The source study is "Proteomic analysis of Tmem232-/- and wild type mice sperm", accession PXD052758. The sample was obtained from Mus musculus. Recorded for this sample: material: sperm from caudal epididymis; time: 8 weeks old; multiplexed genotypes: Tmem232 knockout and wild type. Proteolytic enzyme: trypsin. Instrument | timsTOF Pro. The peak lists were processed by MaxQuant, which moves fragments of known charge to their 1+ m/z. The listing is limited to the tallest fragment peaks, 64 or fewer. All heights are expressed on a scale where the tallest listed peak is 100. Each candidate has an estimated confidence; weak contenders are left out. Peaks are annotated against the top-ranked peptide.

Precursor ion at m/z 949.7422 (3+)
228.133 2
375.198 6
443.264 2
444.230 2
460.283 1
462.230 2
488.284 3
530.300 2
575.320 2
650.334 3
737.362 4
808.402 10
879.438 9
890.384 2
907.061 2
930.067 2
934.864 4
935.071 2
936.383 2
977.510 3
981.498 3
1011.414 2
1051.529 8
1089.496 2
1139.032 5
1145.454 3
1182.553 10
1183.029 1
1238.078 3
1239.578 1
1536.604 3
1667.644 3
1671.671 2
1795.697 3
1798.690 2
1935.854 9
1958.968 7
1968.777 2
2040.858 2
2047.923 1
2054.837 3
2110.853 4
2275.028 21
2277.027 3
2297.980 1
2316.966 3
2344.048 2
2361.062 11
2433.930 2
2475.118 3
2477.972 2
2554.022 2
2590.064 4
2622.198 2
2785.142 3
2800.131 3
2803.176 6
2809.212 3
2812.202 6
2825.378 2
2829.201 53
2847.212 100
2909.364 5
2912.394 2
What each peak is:
650.334 → y6
737.362 → y7
808.402 → y8
879.438 → y9
977.510 → b8
1011.414 → b17-H2O++
1051.529 → y11
1239.578 → b10
1968.777 → b16
2054.837 → y19
2110.853 → b18
2316.966 → y21
2554.022 → b23-H2O
2590.064 → y23
2847.212 → precursor
Best match: EKLC(cam)YVALDFENEM(ox)ATAASSSSLEK + a calcium ion in place of two protons (+37.947 Da) (site open) [40%]
Measured neutral mass: 2846.205 Da